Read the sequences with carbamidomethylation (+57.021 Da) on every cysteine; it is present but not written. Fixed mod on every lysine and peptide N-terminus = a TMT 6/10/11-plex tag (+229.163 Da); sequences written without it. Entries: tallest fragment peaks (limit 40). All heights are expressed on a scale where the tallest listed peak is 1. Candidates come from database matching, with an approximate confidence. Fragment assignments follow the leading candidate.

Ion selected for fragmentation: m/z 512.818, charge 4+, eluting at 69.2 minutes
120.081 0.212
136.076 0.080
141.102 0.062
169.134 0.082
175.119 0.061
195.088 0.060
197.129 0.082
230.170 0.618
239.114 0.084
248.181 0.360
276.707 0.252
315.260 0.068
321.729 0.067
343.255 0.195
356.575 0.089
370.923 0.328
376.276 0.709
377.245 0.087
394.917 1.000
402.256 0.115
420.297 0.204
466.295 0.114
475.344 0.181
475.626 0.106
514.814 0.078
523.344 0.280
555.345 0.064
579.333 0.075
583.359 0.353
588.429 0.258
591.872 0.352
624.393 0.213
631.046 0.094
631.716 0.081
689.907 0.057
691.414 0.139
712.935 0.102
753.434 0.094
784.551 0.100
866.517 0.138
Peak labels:
- 376.276: y1
- 523.344: y2
- 624.393: y3
- 753.434: y4
- 866.517: y5
- 343.255: b1
- 356.575: b5^3
- 591.872: b6^2
- 394.917: b6^3
- 712.935: b8^2
- 475.626: b8^3
- 420.297: b3-NH3^2
- 583.359: b6-NH3^2
- 315.260: a1
- 120.081: F immonium
- 230.170: intact tag
Candidate sequences:
1. IRKPNDIETFK, probability 99%
PTMs: only the fixed ones
Calculated mass: 2047.2398 Da
Matched intensity: 62%
Bond coverage: 7 of 10
From protein: Leucine-rich glioma-inactivated protein 1 (Lgi1, Q9JIA1)
Taxon: Mus musculus

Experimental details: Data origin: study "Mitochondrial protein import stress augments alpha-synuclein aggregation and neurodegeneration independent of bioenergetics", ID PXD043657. Species: Mus musculus. Experimental condition: material: spinal cord, Triton X-100 insoluble fraction; extract: 0.5% Triton X-100 insoluble fraction. Digestion was done with trypsin. Recorded on Orbitrap Fusion Lumos.